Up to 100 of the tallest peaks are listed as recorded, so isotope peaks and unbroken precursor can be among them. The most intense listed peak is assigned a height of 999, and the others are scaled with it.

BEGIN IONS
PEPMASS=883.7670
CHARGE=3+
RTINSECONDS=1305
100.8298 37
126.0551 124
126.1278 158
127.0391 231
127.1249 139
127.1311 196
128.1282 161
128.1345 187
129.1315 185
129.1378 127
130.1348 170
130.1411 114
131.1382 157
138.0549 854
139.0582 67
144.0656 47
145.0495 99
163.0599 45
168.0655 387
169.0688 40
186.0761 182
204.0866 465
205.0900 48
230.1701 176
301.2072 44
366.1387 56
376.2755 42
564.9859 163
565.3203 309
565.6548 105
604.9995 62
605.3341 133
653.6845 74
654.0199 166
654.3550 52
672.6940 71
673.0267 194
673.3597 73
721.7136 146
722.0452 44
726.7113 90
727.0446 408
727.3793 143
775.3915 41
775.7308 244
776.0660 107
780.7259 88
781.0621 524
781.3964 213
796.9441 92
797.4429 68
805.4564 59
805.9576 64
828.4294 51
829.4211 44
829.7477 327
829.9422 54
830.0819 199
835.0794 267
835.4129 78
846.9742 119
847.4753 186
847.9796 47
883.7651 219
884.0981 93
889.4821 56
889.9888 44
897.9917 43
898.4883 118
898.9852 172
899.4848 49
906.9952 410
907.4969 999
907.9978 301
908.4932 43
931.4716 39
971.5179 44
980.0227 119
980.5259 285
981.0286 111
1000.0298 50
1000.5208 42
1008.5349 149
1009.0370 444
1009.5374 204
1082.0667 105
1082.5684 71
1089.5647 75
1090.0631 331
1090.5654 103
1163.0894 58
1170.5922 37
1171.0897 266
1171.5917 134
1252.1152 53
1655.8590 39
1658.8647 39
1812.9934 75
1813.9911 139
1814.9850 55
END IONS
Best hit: [TMT6plex]-ASSSFRPN[Glycan:HexNAc2Hex3Fuc1]GTK[TMT6plex] isolated at M+1 (very likely, 90%)
Matched intensity: 70%
Bond coverage: 2 of 10
Source protein: Napsin A aspartic peptidase (Napsa, F7FL28)
Residues: 122-132
Species: Rattus norvegicus
Observed mass: 2648.279 Da (M+1 peak)
Order not fixed by the main ion series: S2-T10
What each peak is: 907.4969 (Y1 2+ M+1); 138.0549 (oxonium HexNAc fragment); 781.0621 (Y4 3+ M+1); 204.0866 (oxonium HexNAc); 1009.0370 (Y2 2+ M+1); 906.9952 (Y1 2+); 727.0446 (Y3 3+ M+1); 168.0655 (oxonium HexNAc-2H2O); 1090.0631 (Y3 2+ M+1); 907.9978 (Y1 2+ M+2); 980.5259 (Y1+Fuc 2+ M+1); 1171.0897 (Y4 2+ M+1); 781.3964 (Y4 3+ M+2); 1009.5374 (Y2 2+ M+2); 127.1311 (tag reporter); 673.0267 (Y2 3+ M+1); 128.1345 (tag reporter); 129.1315 (tag reporter); 186.0761 (oxonium HexNAc-H2O); 230.1701 (tag ion); 130.1348 (tag reporter); 654.0199 (Y1+Fuc 3+ M+1); 128.1282 (tag reporter); 126.1278 (tag reporter); 131.1382 (tag reporter); 1008.5349 (Y2 2+); 727.3793 (Y3 3+ M+2); 1813.9911 (Y1 M+1); 127.1249 (tag reporter); 1171.5917 (Y4 2+ M+2); 605.3341 (Y1 3+ M+1); 129.1378 (tag reporter); 980.0227 (Y1+Fuc 2+); 130.1411 (tag reporter); 981.0286 (Y1+Fuc 2+ M+2); 1090.5654 (Y3 2+ M+2); 726.7113 (Y3 3+); 780.7259 (Y4 3+); 1812.9934 (Y1); 1089.5647 (Y3 2+); 653.6845 (Y1+Fuc 3+); 673.3597 (Y2 3+ M+2); 672.6940 (Y2 3+); 139.0582 (oxonium HexNAc fragment M+1); 805.9576 (Y0 2+ M+1); 604.9995 (Y1 3+); 805.4564 (Y0 2+); 366.1387 (oxonium HexHexNAc); 1814.9850 (Y1 M+2); 654.3550 (Y1+Fuc 3+ M+2); 205.0900 (oxonium HexNAc M+1); 144.0656 (oxonium HexNAc fragment); 301.2072 (b1); 908.4932 (Y1 2+ M+3); 376.2755 (y1); 169.0688 (oxonium HexNAc-2H2O M+1); 1170.5922 (Y4 2+)

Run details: This one is from Rattus norvegicus. The sample was digested using trypsin. Spectra were recorded on Q Exactive using HCD fragmentation.